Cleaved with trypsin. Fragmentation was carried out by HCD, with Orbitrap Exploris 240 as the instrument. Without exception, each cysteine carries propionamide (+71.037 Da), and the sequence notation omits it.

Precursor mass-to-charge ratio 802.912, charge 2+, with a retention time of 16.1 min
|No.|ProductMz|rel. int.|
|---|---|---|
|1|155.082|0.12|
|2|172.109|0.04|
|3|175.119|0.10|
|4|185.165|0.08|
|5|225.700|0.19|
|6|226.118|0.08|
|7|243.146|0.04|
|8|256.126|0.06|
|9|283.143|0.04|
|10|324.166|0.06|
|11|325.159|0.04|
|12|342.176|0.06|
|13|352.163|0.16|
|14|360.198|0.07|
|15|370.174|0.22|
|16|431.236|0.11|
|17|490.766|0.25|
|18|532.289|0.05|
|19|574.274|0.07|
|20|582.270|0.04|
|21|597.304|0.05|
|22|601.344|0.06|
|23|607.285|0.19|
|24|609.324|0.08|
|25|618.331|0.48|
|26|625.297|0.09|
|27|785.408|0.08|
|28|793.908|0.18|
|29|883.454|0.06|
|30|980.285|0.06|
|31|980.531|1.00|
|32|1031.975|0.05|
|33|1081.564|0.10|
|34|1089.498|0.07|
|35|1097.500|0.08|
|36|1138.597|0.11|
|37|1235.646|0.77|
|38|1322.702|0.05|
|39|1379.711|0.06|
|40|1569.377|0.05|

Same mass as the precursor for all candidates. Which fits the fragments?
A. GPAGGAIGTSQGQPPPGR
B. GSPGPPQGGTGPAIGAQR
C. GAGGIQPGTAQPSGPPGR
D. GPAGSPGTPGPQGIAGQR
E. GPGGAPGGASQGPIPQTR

D, sequence GPAGSPGTPGPQGIAGQR.

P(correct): 0.99
Fragment matches: b2 at 155.08, y1 at 175.12, b3 at 226.12, b4 at 283.14, a5 at 342.18, b5-H2O at 352.16, y3 at 360.20, b5 at 370.17, y4 at 431.24, y10 2+ at 490.77, y11-H2O 2+ at 532.29, a8 at 597.30, y6 at 601.34, b8-H2O at 607.29, y13-H2O 2+ at 609.32, y13 2+ at 618.33, b8 at 625.30, parent-H2O 2+ at 793.91, y10 at 980.53, y11 at 1081.56, y12 at 1138.60, y13 at 1235.65, y14 at 1322.70, y15 at 1379.71